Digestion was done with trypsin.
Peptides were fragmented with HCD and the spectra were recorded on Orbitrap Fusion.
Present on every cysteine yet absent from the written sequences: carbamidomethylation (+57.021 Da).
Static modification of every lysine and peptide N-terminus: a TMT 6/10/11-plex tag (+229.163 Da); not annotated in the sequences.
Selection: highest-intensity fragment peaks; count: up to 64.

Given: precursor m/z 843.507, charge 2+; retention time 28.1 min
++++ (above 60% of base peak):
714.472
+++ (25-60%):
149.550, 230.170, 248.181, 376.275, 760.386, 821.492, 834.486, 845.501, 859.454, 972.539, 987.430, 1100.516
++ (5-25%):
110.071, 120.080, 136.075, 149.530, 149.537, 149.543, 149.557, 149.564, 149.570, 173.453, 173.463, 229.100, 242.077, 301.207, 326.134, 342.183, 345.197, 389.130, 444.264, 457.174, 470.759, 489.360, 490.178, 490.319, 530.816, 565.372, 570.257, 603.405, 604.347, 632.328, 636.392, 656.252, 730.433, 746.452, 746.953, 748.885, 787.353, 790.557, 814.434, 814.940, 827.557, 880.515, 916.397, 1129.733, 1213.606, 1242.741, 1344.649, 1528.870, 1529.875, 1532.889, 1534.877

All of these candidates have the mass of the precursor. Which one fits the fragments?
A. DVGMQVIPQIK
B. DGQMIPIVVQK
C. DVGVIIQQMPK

A, sequence DVGMQVIPQIK. The counts of b and y ions that match are 11 for A, 3 for B and 4 for C.

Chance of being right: 99%
Peak labels:
  230.170 whole tag
  345.197 b1
  376.275 y1
  444.264 b2
  489.360 y2
  632.328 b4
  714.472 y4
  760.386 b5
  827.557 y5
  859.454 b6
  972.539 b7
  1242.741 y9